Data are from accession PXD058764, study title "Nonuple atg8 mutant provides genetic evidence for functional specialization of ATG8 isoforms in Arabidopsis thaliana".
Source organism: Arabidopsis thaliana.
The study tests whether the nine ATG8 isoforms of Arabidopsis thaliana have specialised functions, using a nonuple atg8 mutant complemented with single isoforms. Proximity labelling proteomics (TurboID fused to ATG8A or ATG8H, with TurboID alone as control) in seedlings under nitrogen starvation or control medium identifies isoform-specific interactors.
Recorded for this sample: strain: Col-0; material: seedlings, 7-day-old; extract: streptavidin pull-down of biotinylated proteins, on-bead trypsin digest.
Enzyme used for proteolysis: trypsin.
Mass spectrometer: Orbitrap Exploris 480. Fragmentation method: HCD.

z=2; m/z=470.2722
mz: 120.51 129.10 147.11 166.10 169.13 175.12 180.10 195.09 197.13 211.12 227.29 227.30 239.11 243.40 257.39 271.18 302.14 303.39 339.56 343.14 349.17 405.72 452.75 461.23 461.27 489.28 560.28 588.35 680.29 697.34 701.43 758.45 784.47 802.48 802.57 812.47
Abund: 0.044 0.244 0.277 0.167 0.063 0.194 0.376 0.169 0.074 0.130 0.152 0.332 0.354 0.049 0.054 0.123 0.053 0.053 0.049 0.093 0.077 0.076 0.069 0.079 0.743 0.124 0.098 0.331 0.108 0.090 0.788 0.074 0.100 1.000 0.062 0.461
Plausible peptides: {"HTLVSNLR": 0.99}
Modifications: none | Chemical formula: C40H70N14O12 | Precursor error: +0.1 ppm | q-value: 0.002
Annotation:
175.12	y1
489.28	y4
588.35	y5
701.43	y6
802.48	y7
239.11	b2
271.18	y2-NH3
784.47	y7-H2O
211.12	a2
461.27	parent-H2O++